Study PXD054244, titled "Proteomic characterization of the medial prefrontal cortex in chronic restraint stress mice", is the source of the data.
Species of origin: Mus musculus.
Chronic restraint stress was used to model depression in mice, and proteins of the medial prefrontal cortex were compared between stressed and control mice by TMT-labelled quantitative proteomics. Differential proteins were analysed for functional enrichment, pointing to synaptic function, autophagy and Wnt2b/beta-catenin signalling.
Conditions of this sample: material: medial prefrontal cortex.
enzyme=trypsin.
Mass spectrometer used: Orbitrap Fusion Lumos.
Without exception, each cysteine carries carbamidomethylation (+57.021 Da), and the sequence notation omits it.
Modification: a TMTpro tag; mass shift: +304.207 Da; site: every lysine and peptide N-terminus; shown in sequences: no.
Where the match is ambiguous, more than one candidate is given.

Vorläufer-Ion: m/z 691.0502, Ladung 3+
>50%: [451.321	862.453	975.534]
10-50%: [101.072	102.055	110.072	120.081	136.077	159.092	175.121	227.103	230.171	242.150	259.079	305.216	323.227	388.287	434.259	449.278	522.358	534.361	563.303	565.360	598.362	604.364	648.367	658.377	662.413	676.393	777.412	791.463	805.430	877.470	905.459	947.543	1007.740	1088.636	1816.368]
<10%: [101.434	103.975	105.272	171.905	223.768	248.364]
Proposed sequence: EELEGLIQEQM[Oxidation]K - 99%
Elemental formula: C77[13C]14H153N17[15N]4O30S | Precursor error: +6.0 ppm | Explained intensity: 58% | Backbone bonds with an ion: 9 of 11 | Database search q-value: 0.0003 | Protein's organism: Mus musculus | Observed mass: 2070.129 Da
Peak annotations:
101.072 → Q immonium
102.055 → E immonium
242.150 → int. IQ
305.216 → whole tag
434.259 → b1+
451.321 → y1+
534.361 → y2-CH4SO+
563.303 → b2+
598.362 → y2+
658.377 → b3-H2O+
676.393 → b3+
791.463 → y4-CH4SO+
805.430 → b4+
862.453 → b5+
947.543 → a6+
975.534 → b6+
1088.636 → b7+